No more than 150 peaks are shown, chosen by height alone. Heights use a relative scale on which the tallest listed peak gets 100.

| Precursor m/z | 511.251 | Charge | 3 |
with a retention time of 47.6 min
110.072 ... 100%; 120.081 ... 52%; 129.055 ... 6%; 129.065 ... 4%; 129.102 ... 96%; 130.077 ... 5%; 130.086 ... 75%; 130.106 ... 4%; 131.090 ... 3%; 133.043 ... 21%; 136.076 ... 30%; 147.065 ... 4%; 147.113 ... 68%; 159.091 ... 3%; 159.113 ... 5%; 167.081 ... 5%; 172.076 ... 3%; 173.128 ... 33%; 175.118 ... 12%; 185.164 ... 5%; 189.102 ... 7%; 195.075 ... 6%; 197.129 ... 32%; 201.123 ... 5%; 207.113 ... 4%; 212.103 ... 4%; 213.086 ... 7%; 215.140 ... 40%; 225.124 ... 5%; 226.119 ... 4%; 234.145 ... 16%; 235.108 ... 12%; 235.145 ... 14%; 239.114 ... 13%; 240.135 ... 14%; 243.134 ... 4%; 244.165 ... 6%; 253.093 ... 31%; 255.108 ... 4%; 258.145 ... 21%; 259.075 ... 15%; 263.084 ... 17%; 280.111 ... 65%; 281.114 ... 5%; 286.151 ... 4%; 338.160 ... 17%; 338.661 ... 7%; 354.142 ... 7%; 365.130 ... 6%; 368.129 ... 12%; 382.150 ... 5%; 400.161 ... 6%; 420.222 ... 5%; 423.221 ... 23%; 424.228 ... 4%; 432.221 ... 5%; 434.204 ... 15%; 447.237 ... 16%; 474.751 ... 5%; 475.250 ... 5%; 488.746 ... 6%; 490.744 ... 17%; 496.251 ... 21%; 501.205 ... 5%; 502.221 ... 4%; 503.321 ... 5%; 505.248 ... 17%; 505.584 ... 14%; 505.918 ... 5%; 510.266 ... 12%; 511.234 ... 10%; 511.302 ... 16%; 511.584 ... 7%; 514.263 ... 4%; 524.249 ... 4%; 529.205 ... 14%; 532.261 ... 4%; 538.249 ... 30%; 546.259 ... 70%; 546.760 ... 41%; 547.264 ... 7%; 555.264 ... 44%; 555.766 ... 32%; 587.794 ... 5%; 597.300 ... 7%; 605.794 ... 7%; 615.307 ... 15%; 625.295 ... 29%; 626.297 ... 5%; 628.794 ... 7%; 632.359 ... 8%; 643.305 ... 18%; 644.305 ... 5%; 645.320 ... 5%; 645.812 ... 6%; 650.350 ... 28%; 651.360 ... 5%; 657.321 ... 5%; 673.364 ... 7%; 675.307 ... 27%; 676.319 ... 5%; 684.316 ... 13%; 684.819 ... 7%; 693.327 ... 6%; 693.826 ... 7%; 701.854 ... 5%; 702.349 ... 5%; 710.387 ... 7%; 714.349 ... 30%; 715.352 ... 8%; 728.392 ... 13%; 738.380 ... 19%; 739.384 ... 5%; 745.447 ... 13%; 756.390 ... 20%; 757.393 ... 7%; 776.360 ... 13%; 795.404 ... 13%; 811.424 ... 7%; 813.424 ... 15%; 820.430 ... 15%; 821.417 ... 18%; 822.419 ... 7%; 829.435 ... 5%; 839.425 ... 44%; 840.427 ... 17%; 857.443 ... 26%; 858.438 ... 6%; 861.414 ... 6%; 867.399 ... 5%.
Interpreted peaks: {"147.113": "y1 +K", "423.221": "y3 +FE", "538.249": "y4 +D", "675.307": "y5 +H", "338.160": "y5++", "776.360": "y6 +T", "587.794": "y9++ +REL", "645.320": "y10++ +D", "701.854": "y11++ +L", "243.134": "b2 +EL", "514.263": "b4 +DR", "643.305": "b5 +E", "756.390": "b6 +L", "857.443": "b7 +T", "555.264": "b9++ +HD", "628.794": "b10++ +F", "693.327": "b11++ +E", "129.102": "y1-H2O", "130.086": "y1-NH3", "258.145": "y2-H2O", "225.124": "b2-H2O", "496.251": "b4-H2O", "625.295": "b5-H2O", "738.380": "b6-H2O", "839.425": "b7-H2O", "420.222": "b7-H2O++", "488.746": "b8-H2O++", "546.259": "b9-H2O++", "684.316": "b11-H2O++", "215.140": "a2", "615.307": "a5", "728.392": "a6", "505.248": "precursor-H2O+++", "239.114": "int. TH", "253.093": "int. HD", "286.151": "int. RE", "354.142": "int. THD", "400.161": "int. HDF", "529.205": "int. HDFE", "110.072": "imm(H)", "120.081": "imm(F)", "130.106": "y1-H2O 13C", "131.090": "y1-NH3 13C", "338.661": "y5++ 13C", "424.228": "y3 13C", "505.584": "precursor-H2O+++ 13C", "505.918": "precursor-H2O+++ 13C2", "546.760": "b9-H2O++ 13C", "547.264": "b9-H2O++ 13C2", "555.766": "b9++ 13C", "626.297": "b5-H2O 13C", "644.305": "b5 13C", "684.819": "b11-H2O++ 13C", "693.826": "b11++ 13C", "702.349": "y11++ 13C", "739.384": "b6-H2O 13C", "757.393": "b6 13C", "840.427": "b7-H2O 13C"}
ID: ELDRELTHDFEK - confident, 99%
Formula: C66H102N18O24
Calculated mass: 1530.7314 Da
Matched intensity: 62%
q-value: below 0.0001
Neutral mass: 1530.731 Da
Order not shown by the fragments: none

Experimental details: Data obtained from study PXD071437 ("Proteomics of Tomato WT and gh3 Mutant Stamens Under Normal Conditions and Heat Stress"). The sample analysed here came from Solanum lycopersicum. Sample details: strain: Micro-Tom; material: stamens from 10 mm floral buds. Digestion: trypsin. The experiment used Q Exactive as its mass spectrometer.